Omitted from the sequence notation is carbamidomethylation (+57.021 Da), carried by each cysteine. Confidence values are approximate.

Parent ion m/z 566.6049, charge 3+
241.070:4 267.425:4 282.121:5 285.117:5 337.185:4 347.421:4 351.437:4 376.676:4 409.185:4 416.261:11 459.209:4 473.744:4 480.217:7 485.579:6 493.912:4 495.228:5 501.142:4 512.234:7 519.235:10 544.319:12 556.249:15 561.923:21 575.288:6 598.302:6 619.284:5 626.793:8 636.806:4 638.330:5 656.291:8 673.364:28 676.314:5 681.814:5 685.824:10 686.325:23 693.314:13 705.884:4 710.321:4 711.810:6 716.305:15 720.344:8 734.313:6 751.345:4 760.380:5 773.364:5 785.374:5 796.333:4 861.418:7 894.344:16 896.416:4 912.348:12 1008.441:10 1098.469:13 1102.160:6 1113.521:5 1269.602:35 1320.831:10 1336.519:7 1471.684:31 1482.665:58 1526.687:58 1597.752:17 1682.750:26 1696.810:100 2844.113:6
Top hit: EEGIHEGCIEQIQR, probability 0.99
PTMs: only the fixed ones | Elemental formula: C69H112N22O26S | Mass error: +5.3 ppm | Intensity explained: 18% | Bonds covered: 6 of 13 | Source protein: Enoyl-[acyl-carrier-protein] reductase [NADH] (fabV, A5FE91) | Location: 296-309
Interpreted peaks:
241.070 4 ?
267.425 4 ?
282.121 5 ?
285.117 5 ?
337.185 4 y5++
347.421 4 ?
351.437 4 ?
376.676 4 ?
409.185 4 ?
416.261 11 y3
459.209 4 ?
473.744 4 y7++
480.217 7 ?
485.579 6 ?
493.912 4 ?
495.228 5 ?
501.142 4 ?
512.234 7 ?
519.235 10 ?
544.319 12 y4
556.249 15 ?
561.923 21 ?
575.288 6 ?
598.302 6 ?
619.284 5 ?
626.793 8 y10-NH3++
636.806 4 ?
638.330 5 ?
656.291 8 ?
673.364 28 y5
676.314 5 ?
681.814 5 ?
685.824 10 ?
686.325 23 ?
693.314 13 ?
705.884 4 ?
710.321 4 ?
711.810 6 ?
716.305 15 ?
720.344 8 ?
734.313 6 b7-H2O
751.345 4 ?
760.380 5 ?
773.364 5 ?
785.374 5 ?
796.333 4 ?
861.418 7 ?
894.344 16 b8-H2O
896.416 4 ?
912.348 12 b8
1008.441 10 ?
1098.469 13 ?
1102.160 6 ?
1113.521 5 ?
1269.602 35 y10
1320.831 10 ?
1336.519 7 ?
1471.684 31 ?
1482.665 58 ?
1526.687 58 ?
1597.752 17 ?
1682.750 26 ?
1696.810 100 ?
2844.113 6 ?

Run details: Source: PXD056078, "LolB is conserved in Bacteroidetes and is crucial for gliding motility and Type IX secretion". This sample is of Flavobacterium johnsoniae origin. Cleavage enzyme: trypsin. For these measurements the instrument was timsTOF Pro.